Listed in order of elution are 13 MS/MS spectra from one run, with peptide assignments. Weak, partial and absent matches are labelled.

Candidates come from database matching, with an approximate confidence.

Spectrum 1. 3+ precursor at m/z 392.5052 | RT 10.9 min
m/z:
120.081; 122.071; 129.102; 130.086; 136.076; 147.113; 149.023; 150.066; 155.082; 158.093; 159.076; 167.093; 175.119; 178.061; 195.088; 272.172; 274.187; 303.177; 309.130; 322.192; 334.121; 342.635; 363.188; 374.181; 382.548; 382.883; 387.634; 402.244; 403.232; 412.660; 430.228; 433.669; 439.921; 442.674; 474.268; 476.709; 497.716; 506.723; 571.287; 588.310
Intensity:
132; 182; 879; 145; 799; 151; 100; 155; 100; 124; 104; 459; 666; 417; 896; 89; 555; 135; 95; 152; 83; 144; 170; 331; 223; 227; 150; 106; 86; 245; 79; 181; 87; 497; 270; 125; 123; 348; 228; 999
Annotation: 136.076 -> imm(Y), 158.093 -> y1-17, 175.119 -> y1, 303.177 -> y2, 334.121 -> y5-17^2, 342.635 -> y5^2, 387.634 -> b6^2, 402.244 -> y3, 433.669 -> y7-18^2, 442.674 -> y7^2, 497.716 -> y8-18^2, 506.723 -> y8^2
Candidate sequences:
#1 YKAEDEVQR + a calcium ion in place of two protons (+37.947 Da) (site open): probable, 90%
Measured neutral mass: 1174.494 Da

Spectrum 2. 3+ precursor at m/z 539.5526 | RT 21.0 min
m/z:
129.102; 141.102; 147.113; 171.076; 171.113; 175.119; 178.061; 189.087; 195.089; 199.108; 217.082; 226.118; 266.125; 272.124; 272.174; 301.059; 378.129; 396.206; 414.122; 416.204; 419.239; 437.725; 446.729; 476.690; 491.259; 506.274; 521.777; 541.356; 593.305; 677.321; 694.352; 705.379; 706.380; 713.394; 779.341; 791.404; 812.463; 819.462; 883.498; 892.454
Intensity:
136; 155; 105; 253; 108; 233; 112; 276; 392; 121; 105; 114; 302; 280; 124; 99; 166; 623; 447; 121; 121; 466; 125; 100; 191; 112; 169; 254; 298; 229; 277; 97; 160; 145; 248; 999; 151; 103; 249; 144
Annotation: 175.119 -> y1, 189.087 -> a2, 217.082 -> b2, 491.259 -> y4, 677.321 -> y6
Candidate sequences:
#1 SEDGVEGDLGETQSR plus a calcium ion in place of two protons (+37.947 Da), site not determined: possible, 40%
Measured neutral mass: 1615.636 Da

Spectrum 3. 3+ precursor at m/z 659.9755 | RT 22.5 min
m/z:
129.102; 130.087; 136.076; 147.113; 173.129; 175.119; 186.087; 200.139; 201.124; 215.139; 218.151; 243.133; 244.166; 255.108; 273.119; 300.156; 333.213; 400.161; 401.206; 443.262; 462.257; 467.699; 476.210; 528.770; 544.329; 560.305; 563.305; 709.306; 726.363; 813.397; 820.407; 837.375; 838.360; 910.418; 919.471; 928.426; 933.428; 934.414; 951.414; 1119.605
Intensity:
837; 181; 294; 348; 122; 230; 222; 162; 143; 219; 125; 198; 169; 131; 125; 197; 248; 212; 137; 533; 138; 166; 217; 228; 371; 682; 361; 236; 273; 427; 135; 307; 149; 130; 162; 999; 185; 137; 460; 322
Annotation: 129.102 -> y1-18, 130.087 -> y1-17, 136.076 -> imm(Y), 147.113 -> y1, 215.139 -> a2, 243.133 -> b2, 333.213 -> y3, 462.257 -> y4, 467.699 -> b8-17^2, 476.210 -> b8^2, 563.305 -> y5, 709.306 -> b6, 726.363 -> y6, 813.397 -> y7, 837.375 -> b7, 910.418 -> y8-18, 928.426 -> y8, 951.414 -> b8
Candidate sequences:
#1 LEAHEEQNVDSYTESVK: confident, 99%
Modifications: none
Bonds covered: 11 of 16
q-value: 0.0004
Measured neutral mass: 1976.905 Da
Residues whose order the peaks leave open: L1-E2, A3-E6, S15-V16

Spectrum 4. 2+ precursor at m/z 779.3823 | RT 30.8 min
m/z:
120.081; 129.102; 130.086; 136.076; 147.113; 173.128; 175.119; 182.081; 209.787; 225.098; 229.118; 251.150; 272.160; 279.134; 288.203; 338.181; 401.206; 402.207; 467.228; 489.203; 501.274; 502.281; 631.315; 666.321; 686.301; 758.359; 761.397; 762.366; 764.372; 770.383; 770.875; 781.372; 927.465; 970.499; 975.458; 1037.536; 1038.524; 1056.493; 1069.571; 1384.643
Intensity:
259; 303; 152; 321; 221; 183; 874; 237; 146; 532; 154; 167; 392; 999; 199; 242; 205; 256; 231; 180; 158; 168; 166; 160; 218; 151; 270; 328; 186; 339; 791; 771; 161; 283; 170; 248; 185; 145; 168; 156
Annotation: 175.119 -> y1, 225.098 -> b2, 338.181 -> b3, 489.203 -> b4, 502.281 -> y4, 631.315 -> y5, 770.383 -> precursor-18^2, 770.875 -> precursor-17^2, 927.465 -> b8, 970.499 -> y8, 1056.493 -> b9, 1069.571 -> y9
Candidate sequences:
#1 SHLEVPLEENVNR and a sodium ion in place of a proton (+21.982 Da), position not fixed by the fragments: probable, 90%
Measured neutral mass: 1556.750 Da

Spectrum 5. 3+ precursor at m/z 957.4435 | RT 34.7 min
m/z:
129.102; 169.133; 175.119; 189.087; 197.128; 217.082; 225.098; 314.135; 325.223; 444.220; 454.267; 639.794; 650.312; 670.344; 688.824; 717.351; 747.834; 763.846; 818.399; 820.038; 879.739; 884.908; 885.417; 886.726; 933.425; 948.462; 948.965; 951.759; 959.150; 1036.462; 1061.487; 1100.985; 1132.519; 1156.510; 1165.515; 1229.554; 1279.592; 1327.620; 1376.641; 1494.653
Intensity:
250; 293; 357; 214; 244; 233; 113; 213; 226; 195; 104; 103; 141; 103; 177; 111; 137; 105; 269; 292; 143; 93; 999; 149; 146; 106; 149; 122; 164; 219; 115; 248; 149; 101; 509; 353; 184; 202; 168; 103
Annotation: 169.133 -> internal PV-28, 175.119 -> y1, 189.087 -> a2, 197.128 -> internal PV, 217.082 -> b2, 314.135 -> b3, 325.223 -> internal PVK, 444.220 -> y4, 454.267 -> internal EPVK, 670.344 -> b6, 688.824 -> y13^2, 717.351 -> y7, 747.834 -> b13^2, 818.399 -> y8, 884.908 -> y16^2, 885.417 -> y24^3, 933.425 -> y9, 951.759 -> precursor-17^3, 1036.462 -> y19^2, 1061.487 -> y10, 1100.985 -> y20^2, 1132.519 -> y11, 1156.510 -> y21-18^2, 1165.515 -> y21^2, 1229.554 -> y22^2, 1279.592 -> y12, 1327.620 -> y24^2, 1376.641 -> y13, 1494.653 -> b13
Candidate sequences:
#1 SEPVKEESSELEQPFAQDTSSVGPDR and a sodium ion in place of a proton (+21.982 Da), position not fixed by the fragments: probable, 90%
Measured neutral mass: 2869.309 Da

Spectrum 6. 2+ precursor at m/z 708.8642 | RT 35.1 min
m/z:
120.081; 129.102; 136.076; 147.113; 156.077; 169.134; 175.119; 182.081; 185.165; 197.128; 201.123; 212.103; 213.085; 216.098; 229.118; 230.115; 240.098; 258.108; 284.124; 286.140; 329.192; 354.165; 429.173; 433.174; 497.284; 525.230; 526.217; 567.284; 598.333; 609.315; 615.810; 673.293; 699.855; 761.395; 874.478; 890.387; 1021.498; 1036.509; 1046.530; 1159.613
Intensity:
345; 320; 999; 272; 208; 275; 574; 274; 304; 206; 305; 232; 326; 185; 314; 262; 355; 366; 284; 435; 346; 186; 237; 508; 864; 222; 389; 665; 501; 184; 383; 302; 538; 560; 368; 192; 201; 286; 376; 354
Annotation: 136.076 -> imm(Y), 175.119 -> y1, 201.123 -> internal DL-28, 229.118 -> internal DL, 230.115 -> a2, 240.098 -> b2-18, 258.108 -> b2, 286.140 -> internal LGD, 329.192 -> y3, 354.165 -> b3-17, 497.284 -> y5, 525.230 -> b5-18, 526.217 -> b5-17, 598.333 -> y6, 699.855 -> precursor-18^2, 761.395 -> y7, 874.478 -> y8, 1046.530 -> y10, 1159.613 -> y11
Candidate sequences:
#1 QELGDLYTPAPGR: confident, 99%
Modifications: none
Bonds covered: 8 of 12
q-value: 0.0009
Measured neutral mass: 1415.714 Da
Residues whose order the peaks leave open: Q1-E2, G4-D5, P9-A10, P11-G12

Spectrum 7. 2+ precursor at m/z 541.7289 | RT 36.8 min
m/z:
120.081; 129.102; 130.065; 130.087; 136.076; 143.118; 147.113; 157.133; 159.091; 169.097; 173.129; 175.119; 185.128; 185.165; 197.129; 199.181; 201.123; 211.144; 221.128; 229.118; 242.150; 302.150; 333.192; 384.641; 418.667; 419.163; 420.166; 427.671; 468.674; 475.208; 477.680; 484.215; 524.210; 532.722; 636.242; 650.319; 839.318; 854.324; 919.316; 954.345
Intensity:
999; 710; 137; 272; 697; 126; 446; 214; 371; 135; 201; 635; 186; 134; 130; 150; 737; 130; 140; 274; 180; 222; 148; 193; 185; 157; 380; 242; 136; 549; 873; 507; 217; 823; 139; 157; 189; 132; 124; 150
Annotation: 129.102 -> y1-18, 130.087 -> y1-17, 147.113 -> y1, 159.091 -> imm(W), 201.123 -> a2, 229.118 -> b2, 333.192 -> y2, 418.667 -> y7-18^2, 419.163 -> y7-17^2, 427.671 -> y7^2, 475.208 -> y8-18^2, 484.215 -> y8^2, 532.722 -> precursor-18^2
Candidate sequences:
#1 DLAEDAPWK + a calcium ion in place of two protons (+37.947 Da) (site open): probable, 90%
Measured neutral mass: 1081.443 Da

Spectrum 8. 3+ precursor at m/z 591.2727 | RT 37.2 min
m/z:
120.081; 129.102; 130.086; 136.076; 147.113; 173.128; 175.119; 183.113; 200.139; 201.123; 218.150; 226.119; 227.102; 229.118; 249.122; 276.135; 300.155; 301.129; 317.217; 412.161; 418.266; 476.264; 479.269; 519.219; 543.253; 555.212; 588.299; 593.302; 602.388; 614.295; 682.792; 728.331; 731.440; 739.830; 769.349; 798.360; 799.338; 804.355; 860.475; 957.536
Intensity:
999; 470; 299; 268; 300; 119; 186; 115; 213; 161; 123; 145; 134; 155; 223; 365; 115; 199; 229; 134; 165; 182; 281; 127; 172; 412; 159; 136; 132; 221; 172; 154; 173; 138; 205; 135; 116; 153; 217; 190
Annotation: 120.081 -> imm(F), 129.102 -> y1-18, 130.086 -> y1-17, 147.113 -> y1, 249.122 -> a2, 300.155 -> internal DIA, 479.269 -> y4, 555.212 -> b9^2, 682.792 -> b12^2, 739.830 -> y13-17^2, 804.355 -> b14-18^2
Candidate sequences:
#1 FEEHVQSVDIAAFNK with a calcium ion in place of two protons (+37.947 Da) (unlocalised): unlikely, 30%
Measured neutral mass: 1770.796 Da

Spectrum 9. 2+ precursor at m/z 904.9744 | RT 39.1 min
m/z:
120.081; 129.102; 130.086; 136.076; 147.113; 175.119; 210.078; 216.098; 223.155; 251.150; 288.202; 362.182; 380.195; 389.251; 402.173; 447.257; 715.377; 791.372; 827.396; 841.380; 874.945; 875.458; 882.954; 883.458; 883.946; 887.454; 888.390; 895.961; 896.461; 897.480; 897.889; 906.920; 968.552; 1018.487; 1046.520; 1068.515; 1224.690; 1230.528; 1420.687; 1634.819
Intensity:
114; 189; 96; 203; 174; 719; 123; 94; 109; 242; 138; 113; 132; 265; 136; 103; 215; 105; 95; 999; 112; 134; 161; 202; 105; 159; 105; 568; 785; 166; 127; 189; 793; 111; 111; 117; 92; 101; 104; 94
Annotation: 175.119 -> y1, 223.155 -> a2, 251.150 -> b2, 288.202 -> y2, 362.182 -> b3-18, 380.195 -> b3, 389.251 -> y3, 715.377 -> y12^2, 841.380 -> b7, 895.961 -> precursor-18^2, 896.461 -> precursor-17^2, 968.552 -> y8, 1420.687 -> b12, 1634.819 -> b14
Candidate sequences:
#1 HLEINPDHSIIETLR + a sodium ion in place of a proton (+21.982 Da) (site open): possible, 40%
Measured neutral mass: 1807.934 Da

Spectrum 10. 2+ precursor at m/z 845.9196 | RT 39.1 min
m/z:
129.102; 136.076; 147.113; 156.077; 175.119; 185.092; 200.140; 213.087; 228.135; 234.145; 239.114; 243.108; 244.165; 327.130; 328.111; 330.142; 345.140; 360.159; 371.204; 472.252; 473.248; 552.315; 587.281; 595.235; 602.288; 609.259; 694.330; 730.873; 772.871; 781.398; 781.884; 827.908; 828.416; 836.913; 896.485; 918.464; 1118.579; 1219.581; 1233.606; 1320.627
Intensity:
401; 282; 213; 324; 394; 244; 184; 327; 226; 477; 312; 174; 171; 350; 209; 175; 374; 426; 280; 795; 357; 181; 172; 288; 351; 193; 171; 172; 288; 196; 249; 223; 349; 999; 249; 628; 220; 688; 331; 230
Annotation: 129.102 -> y1-18, 147.113 -> y1, 200.140 -> internal NL-28, 213.087 -> b2-18, 228.135 -> internal NL, 234.145 -> y2, 239.114 -> internal TH, 327.130 -> b3-18, 328.111 -> b3-17, 345.140 -> b3, 371.204 -> y3, 472.252 -> y4, 587.281 -> y5, 595.235 -> b5, 730.873 -> y13^2, 772.871 -> b14^2, 781.398 -> y14^2, 836.913 -> precursor-18^2, 896.485 -> y8, 1219.581 -> b11, 1233.606 -> y11, 1320.627 -> b12
Candidate sequences:
#1 ETNLDSLPLVDTHSK, carrying a sodium ion in place of a proton (+21.982 Da) at an undetermined site: probable, 90%
Measured neutral mass: 1689.825 Da

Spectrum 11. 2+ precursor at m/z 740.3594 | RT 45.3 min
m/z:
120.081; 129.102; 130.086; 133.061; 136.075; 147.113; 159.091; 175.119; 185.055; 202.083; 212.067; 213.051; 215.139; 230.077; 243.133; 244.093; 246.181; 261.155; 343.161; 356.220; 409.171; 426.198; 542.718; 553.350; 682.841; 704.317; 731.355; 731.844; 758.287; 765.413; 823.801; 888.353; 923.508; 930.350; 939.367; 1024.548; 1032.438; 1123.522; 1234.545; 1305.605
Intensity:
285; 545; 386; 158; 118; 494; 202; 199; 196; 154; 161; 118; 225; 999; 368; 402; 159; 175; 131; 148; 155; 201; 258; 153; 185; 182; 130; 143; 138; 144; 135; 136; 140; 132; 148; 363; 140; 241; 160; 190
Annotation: none
Candidate sequences: unidentified
Measured neutral mass: 1478.704 Da

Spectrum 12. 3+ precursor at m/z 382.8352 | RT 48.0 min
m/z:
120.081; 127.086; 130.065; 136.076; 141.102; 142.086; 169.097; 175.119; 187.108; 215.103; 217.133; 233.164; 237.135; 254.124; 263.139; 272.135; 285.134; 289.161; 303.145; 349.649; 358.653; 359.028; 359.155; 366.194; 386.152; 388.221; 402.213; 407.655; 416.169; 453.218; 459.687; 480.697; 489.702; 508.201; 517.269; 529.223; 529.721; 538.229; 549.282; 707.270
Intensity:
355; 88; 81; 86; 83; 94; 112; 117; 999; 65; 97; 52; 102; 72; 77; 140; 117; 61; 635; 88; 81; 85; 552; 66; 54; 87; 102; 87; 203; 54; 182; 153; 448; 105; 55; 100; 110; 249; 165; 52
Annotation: 120.081 -> imm(F), 141.102 -> a2, 169.097 -> b2, 175.119 -> y1, 272.135 -> y2-17, 289.161 -> y2, 349.649 -> y5-18^2, 358.653 -> y5^2, 359.155 -> y8^3, 407.655 -> y6-17^2, 416.169 -> y6^2, 480.697 -> y7-18^2, 489.702 -> y7^2, 529.223 -> y8-18^2, 529.721 -> y8-17^2, 538.229 -> y8^2
Candidate sequences:
#1 APFDLFENR with a calcium ion in place of two protons (+37.947 Da); the site is not settled: probable, 90%
Measured neutral mass: 1145.484 Da

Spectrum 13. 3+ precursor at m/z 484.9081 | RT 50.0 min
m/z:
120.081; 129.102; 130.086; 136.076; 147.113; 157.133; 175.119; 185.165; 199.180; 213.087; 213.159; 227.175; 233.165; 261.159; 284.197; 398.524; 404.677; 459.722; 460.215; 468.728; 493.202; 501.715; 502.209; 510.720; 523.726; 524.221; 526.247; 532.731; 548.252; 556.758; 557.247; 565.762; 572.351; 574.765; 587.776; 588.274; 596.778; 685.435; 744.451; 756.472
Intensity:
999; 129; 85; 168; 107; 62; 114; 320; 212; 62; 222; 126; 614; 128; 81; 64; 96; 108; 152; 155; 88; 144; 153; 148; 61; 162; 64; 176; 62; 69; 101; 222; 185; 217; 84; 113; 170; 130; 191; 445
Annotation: 120.081 -> imm(F), 129.102 -> y1-18, 130.086 -> y1-17, 147.113 -> y1, 233.165 -> a2, 261.159 -> b2, 548.252 -> y10^2, 587.776 -> y11-18^2, 588.274 -> y11-17^2, 596.778 -> y11^2
Candidate sequences:
#1 LFPDTPLALDANK with a calcium ion in place of two protons (+37.947 Da); the site is not settled: unlikely, 30%
Measured neutral mass: 1451.702 Da

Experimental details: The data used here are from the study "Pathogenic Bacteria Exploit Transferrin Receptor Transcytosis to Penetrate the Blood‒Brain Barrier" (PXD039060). Biological source: Homo sapiens. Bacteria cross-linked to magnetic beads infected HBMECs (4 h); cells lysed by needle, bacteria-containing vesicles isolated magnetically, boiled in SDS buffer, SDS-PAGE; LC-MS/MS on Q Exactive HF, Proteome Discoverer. Recorded for this sample: strain: HBMEC (human brain microvascular endothelial cells). Protease used: trypsin. Run on Q Exactive HF, fragmented with HCD.